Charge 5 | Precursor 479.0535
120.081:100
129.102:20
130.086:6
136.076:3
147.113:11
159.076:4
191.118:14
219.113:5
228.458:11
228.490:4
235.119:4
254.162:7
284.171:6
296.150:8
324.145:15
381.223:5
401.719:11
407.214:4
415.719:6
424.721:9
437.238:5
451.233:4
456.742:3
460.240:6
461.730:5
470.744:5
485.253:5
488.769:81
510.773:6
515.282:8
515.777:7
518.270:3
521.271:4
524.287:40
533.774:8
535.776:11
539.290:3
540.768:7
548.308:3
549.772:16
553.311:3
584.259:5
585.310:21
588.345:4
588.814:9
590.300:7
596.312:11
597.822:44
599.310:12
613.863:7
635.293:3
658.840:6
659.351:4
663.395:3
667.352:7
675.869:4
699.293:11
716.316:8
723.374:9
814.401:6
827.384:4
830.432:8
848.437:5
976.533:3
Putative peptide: HWM[Oxidation]LDKLTGVFAPRPSTGPHK
Posterior probability: 0.99
Mods: oxidation on M3 | Elemental formula: C109H167N31O28S | Calculated monoisotopic mass: 2390.2318 Da | Error: -0.3 ppm | Explained intensity: 74% | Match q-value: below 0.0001 | Observed mass: 2390.231 Da | Order not shown by the fragments: H1-W2, M3-L4, P13-R14, P15-S16, T17-G18
Ions assigned: 120.081 = imm(F); 129.102 = y1-H2O; 130.086 = y1-NH3; 147.113 = y1; 159.076 = internal-TG; 191.118 = y3²⁺; 219.113 = internal-FA; 235.119 = internal-PH; 254.162 = internal-PR; 284.171 = y2; 296.150 = a2; 324.145 = b2; 381.223 = y3; 461.730 = b7-H2O²⁺; 470.744 = b7²⁺; 488.769 = y9²⁺; 515.282 = y10-H2O²⁺; 515.777 = y10-NH3²⁺; 521.271 = b8²⁺; 524.287 = y10²⁺; 539.290 = y5; 540.768 = b9-H2O²⁺; 549.772 = b9²⁺; 584.259 = b4; 588.814 = y11-H2O²⁺; 590.300 = b10-H2O²⁺; 596.312 = internal-PRPSTG; 597.822 = y11²⁺; 599.310 = b10²⁺; 635.293 = b5-CH4SO; 667.352 = y13-NH3²⁺; 675.869 = y13²⁺; 699.293 = b5; 723.374 = y7; 827.384 = b6; 976.533 = y9

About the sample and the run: The sample under study is from Homo sapiens. The enzyme used for digestion was trypsin. Fragmentation was carried out by HCD, with Orbitrap Exploris 480 as the instrument.